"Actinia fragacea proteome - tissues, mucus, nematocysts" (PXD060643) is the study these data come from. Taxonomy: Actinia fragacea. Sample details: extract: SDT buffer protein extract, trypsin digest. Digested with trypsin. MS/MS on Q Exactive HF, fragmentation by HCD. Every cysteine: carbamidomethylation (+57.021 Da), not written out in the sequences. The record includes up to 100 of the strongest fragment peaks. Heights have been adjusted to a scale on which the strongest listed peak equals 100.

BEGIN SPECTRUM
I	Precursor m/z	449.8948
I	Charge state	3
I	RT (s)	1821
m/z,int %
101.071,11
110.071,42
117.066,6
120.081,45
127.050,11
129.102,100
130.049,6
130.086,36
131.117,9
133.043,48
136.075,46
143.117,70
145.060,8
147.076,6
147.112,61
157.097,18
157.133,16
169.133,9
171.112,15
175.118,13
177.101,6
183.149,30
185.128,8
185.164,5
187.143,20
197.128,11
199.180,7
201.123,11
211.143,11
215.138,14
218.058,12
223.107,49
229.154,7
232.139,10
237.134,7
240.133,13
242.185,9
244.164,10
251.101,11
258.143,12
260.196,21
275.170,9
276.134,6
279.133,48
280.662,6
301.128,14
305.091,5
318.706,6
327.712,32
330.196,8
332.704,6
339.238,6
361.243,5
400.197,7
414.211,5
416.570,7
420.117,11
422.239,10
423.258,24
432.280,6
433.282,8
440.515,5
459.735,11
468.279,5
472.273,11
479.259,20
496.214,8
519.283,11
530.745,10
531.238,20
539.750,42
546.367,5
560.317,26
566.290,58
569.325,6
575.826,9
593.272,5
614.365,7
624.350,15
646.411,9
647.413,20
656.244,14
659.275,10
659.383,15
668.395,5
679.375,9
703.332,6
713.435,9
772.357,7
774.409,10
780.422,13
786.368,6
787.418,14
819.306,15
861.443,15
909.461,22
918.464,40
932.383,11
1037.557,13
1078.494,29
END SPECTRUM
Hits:
  VGICGSDVHYLK (99%)
Modified residues: only the fixed ones | Elemental formula: C59H94N16O18S | Calculated mass: 1346.6653 Da | Explained intensity: 40% | Bonds covered: 10 of 11 | Specificity: one end was not made by the enzyme
Peak annotations: 110.071: H immonium, 129.102: a2, 130.086: y1-NH3, 133.043: C(cam) immonium, 136.075: Y immonium, 147.112: y1, 157.097: b2, 242.185: a3, 260.196: y2, 280.662: y4 2+, 305.091: internal CGS, 330.196: y5 2+, 400.197: internal VHY, 414.211: internal HYL, 420.117: internal CGSD, 423.258: y3, 459.735: y8 2+, 530.745: y9-H2O 2+, 531.238: y9-NH3 2+, 539.750: y9 2+, 560.317: y4, 659.383: y5, 774.409: y6, 861.443: y7, 918.464: y8, 1078.494: y9